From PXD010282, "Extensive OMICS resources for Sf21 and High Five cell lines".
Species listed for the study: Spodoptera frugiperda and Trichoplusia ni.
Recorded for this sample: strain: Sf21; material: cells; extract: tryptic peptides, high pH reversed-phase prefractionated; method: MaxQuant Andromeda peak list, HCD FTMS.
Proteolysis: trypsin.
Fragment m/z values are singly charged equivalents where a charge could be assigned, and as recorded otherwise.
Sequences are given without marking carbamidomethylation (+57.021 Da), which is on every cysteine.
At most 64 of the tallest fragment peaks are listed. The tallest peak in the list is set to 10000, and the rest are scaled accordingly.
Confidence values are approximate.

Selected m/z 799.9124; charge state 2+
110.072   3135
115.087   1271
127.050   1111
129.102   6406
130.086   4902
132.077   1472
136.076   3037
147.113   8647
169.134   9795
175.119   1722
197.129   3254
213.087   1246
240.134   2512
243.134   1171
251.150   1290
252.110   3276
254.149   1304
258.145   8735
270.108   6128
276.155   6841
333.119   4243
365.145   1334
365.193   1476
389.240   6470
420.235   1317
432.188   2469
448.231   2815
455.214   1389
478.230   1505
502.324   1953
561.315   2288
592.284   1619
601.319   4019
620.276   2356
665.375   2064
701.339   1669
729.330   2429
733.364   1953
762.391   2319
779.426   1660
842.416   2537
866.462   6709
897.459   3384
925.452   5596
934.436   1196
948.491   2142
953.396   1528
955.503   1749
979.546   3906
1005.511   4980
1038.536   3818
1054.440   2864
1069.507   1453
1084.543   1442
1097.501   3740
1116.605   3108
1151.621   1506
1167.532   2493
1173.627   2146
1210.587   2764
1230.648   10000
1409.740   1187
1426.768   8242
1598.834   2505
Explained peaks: 147.113 = y1, 276.155 = y2, 389.240 = y3, 502.324 = y4, 779.426 = y6, 866.462 = y7, 979.546 = y8, 1116.605 = y9, 1173.627 = y10, 1230.648 = y11, 1426.768 = y13, 270.108 = b3, 620.276 = b7, 733.364 = b8, 934.436 = b10, 1097.501 = b11, 1210.587 = b12, 129.102 = y1-H2O, 130.086 = y1-NH3, 258.145 = y2-H2O, 1409.740 = y13-NH3, 592.284 = a7, 1069.507 = a11, 169.134 = int(PV-CO), 197.129 = int(PV), 213.087 = int(DP), 243.134 = int(LE), 251.150 = int(HI), 252.110 = int(GGH), 254.149 = int(PVG), 365.145 = int(SNY), 365.193 = int(GGHI), 448.231 = int(PVGGH), 478.230 = int(ISNY), 561.315 = int(PVGGHI), 110.072 = Imm-H, 136.076 = Imm-Y
Top hit: GDPVGGHISNYLLEK (confidence 0.99)
Formula: C71H111N19O23; Error: +0.1 ppm; Neutral mass: 1597.810 Da; Order taken from the database: G1-D2